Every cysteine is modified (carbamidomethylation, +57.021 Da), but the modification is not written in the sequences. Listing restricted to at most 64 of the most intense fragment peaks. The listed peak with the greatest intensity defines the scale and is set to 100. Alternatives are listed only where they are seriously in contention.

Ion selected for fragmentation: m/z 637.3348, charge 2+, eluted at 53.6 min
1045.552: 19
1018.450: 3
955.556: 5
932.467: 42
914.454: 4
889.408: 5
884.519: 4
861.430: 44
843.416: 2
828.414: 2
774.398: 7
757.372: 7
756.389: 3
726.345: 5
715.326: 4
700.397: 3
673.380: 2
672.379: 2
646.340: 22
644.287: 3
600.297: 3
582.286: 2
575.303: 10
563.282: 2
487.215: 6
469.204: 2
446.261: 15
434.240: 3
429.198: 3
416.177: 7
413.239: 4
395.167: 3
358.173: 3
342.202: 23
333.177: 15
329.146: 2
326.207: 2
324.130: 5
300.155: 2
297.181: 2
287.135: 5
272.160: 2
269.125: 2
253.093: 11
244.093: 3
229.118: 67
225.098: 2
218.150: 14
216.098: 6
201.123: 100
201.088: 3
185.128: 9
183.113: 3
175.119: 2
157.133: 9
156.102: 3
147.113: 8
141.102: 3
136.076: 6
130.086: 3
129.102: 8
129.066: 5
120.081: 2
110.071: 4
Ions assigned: 147.113: y1; 218.150: y2; 333.177: y3; 446.261: y4; 575.303: y5; 646.340: y6; 774.398: y7; 861.430: y8; 932.467: y9; 1045.552: y10; 229.118: b2; 342.202: b3; 413.239: b4; 828.414: b8; 129.102: y1-H2O; 130.086: y1-NH3; 756.389: y7-H2O; 757.372: y7-NH3; 843.416: y8-H2O; 914.454: y9-H2O; 201.123: a2; 157.133: int. LA-CO; 185.128: int. LA; 201.088: int. AE; 216.098: int. SQ; 269.125: int. ASQ-H2O; 272.160: int. LAS; 287.135: int. ASQ; 300.155: int. IDA; 329.146: int. QAE; 358.173: int. ASQA; 416.177: int. SQAE; 429.198: int. AEID
Best candidate: DILASQAEIDAK
Estimated confidence: 0.99
Other candidates: none found
Chemical formula: C54H92N14O21
Calculated monoisotopic mass: 1272.6561 Da
Bond coverage: 10 of 11
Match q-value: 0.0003
Measured neutral mass: 1272.655 Da
Order not shown by the fragments: D1-I2
Probably co-isolated: GAEEYYEWTK (2+, m/z 638.28): 129.066: b2; 434.240: y3; 563.282: y4; 726.345: y5; 889.408: y6; 1018.450: y7

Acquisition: Digestion was done with trypsin. Acquisition details: instrument Orbitrap Exploris 480, fragmentation HCD.